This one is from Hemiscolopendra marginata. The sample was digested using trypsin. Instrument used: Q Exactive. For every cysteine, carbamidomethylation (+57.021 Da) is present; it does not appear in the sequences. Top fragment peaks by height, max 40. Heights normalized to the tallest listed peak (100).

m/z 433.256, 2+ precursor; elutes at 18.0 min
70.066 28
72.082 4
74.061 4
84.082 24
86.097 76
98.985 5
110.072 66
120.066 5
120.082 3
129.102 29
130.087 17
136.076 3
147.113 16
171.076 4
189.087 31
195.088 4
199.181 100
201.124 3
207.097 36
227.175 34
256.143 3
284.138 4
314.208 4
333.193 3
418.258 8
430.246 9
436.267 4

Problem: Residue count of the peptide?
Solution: Residues: 7.

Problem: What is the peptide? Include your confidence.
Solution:
1. HGKLPWK (98%)

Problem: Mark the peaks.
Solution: 147.113: y1 | 333.193: y2 | 430.246: y3 | 195.088: b2 | 436.267: b4 | 129.102: y1-H2O | 130.087: y1-NH3 | 418.258: b4-H2O | 256.143: int. PW-CO | 284.138: int. PW | 70.066: immonium P | 84.082: immonium K-NH3 | 86.097: immonium L/I | 110.072: immonium H

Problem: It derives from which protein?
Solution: Scol-GGT (A0A646QD69), residues 148 to 154.

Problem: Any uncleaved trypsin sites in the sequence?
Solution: The missed-cleavage count is 1, with no cut after K3.